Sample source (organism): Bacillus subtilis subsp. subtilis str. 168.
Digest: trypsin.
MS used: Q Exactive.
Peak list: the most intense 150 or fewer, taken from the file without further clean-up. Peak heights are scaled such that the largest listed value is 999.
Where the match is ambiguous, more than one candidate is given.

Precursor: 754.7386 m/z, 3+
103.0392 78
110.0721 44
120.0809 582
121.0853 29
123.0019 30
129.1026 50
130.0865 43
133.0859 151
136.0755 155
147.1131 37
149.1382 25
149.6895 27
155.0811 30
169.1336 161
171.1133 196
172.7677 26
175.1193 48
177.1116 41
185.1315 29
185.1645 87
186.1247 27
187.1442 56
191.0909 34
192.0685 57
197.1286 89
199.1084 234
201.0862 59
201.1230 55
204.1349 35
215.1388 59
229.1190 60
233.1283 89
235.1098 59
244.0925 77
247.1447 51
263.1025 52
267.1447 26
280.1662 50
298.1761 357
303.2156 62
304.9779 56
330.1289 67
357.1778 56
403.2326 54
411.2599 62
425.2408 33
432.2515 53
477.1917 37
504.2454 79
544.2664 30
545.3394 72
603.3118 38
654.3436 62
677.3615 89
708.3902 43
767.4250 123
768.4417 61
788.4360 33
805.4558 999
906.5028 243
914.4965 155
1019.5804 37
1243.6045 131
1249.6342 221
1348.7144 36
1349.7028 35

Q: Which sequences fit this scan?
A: TPVIN(+0.98)GALFVDDLTPYIERK
Assignment confidence: 0.95

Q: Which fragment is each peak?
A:
| m/z | ion |
|---|---|
| 120.0809 | immonium F |
| 121.0853 | immonium F isotope |
| 129.1026 | y1-H2O |
| 130.0865 | y1-NH3 |
| 136.0755 | immonium Y |
| 147.1131 | y1 |
| 169.1336 | internal PV-CO |
| 171.1133 | a2 |
| 187.1442 | internal LT-CO |
| 197.1286 | internal PV |
| 199.1084 | b2 |
| 201.1230 | internal IN(+0.98)-CO |
| 215.1388 | internal LT |
| 229.1190 | internal IN(+0.98) |
| 244.0925 | internal N(+0.98)GA |
| 247.1447 | internal FV |
| 280.1662 | b3-H2O |
| 298.1761 | b3 |
| 303.2156 | y2 |
| 330.1289 | internal VDD |
| 357.1778 | internal IN(+0.98)GA |
| 403.2326 | y6++ |
| 411.2599 | b4 |
| 425.2408 | internal PVIN(+0.98) |
| 432.2515 | y3 |
| 545.3394 | y4 |
| 654.3436 | b7 |
| 708.3902 | y5 |
| 767.4250 | b8 |
| 788.4360 | y6-NH3 |
| 805.4558 | y6 |
| 906.5028 | y7 |
| 914.4965 | b9 |
| 1019.5804 | y8 |
| 1243.6045 | b12 |
| 1249.6342 | y10 |
| 1348.7144 | y11 |

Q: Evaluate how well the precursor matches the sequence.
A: A theoretical m/z of 754.7387 puts the error at -0.2 ppm.